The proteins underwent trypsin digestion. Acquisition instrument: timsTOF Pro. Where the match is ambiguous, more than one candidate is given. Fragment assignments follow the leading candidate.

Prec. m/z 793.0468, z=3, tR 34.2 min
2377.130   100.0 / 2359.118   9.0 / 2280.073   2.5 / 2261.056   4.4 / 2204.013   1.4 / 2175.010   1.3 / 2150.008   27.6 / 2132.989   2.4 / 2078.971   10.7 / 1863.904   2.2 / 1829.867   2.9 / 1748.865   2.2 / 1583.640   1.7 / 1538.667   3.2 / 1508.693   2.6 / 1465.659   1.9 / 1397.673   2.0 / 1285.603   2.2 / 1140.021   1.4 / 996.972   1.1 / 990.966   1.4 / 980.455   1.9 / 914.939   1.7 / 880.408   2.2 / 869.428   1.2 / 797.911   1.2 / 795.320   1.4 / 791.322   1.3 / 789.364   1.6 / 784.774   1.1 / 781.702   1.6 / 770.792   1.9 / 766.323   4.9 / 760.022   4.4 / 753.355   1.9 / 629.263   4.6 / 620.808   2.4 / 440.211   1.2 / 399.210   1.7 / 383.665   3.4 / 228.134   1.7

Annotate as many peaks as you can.
228.134 (b2), 383.665 (y6^2), 399.210 (y3), 440.211 (y7^2), 620.808 (y10^2), 629.263 (y5), 760.022 (y19^3), 766.323 (y6), 914.939 (y15^2), 980.455 (y8), 1748.865 (b15), 1863.904 (b16), 2078.971 (y17), 2132.989 (y18-NH3), 2150.008 (y18), 2261.056 (y19-NH3), 2377.130 (p)

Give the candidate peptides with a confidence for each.
VQASYYRPGDFLTLHDDSHR
Probability: 99%
Runners-up: none